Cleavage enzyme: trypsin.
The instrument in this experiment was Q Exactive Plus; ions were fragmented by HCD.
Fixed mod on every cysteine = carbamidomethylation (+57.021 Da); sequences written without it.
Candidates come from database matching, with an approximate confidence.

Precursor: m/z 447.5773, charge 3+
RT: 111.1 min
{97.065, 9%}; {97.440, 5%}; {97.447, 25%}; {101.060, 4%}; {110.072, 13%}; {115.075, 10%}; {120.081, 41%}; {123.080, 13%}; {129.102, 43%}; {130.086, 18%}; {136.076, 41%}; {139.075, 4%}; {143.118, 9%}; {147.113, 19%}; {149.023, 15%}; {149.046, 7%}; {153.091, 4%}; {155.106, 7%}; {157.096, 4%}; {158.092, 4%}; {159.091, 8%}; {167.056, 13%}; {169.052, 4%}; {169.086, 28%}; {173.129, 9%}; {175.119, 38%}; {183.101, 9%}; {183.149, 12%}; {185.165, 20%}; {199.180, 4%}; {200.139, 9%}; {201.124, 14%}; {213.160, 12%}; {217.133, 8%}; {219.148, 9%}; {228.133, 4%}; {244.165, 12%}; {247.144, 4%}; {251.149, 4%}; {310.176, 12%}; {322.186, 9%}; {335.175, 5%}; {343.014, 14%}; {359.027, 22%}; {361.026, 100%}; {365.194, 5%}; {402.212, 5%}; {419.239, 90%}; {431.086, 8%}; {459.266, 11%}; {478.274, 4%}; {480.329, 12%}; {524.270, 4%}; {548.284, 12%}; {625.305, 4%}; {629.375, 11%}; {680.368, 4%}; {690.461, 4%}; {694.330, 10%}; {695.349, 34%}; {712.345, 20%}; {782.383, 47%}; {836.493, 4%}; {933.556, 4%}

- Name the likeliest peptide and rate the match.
  NIHLM(ox)SPLPFR (confidence 0.99)

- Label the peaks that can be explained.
  y1 175.12; y2 322.19; y3 419.24; y5 629.38; b2 228.13; b3 365.19; b3(2+) 183.10; b4 478.27; b5 625.31; b6 712.35; y1-NH3 158.09; y3-NH3 402.21; y9-H2O(2+) 548.28; b6-H2O 694.33; a2 200.14; imm. H 110.07; imm. F 120.08

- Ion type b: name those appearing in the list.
  b2, b3, b4, b5 and b6.

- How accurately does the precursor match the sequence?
  Taking 447.5763 as the calculated m/z, the error equals +2.2 ppm.

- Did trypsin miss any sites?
  Count: 0.

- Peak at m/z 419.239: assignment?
  At m/z 419.239 the ion is y3, which denotes the last 3 residues (PFR), charge 1+.